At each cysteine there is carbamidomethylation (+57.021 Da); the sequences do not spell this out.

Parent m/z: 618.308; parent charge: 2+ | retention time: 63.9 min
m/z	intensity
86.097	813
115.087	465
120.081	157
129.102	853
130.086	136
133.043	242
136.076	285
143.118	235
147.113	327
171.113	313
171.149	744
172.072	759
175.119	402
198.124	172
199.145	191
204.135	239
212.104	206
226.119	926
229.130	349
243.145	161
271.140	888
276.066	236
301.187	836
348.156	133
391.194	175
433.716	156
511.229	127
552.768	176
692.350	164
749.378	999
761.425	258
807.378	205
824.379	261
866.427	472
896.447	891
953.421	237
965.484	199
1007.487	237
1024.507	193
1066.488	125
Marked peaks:
ion	m/z
y1	175.12
y3	391.19
y6	692.35
y7	749.38
y8	896.45
y9	1024.51
b3	212.10
y9-NH3	1007.49
y10-NH3^2	552.77
L/I immonium	86.10
F immonium	120.08
Sequences that fit:
1. GGPQFGSTISER (0.90)
Modified residues: none
Elemental formula: C52H82N16O19
Calculated monoisotopic mass: 1234.5942 Da
Intensity explained: 30%
Backbone bonds with an ion: 6 of 11
Precursor neutral mass: 1234.601 Da
Residues whose order the peaks leave open: G1-P3, S7-I9, S10-E11

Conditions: The material is from Glycine max. Sample details: material: leaf; setting: growth chamber, vermiculite; time: 28 days after planting. Peptides were generated by digestion with trypsin. Note that the instrument was Q Exactive HF.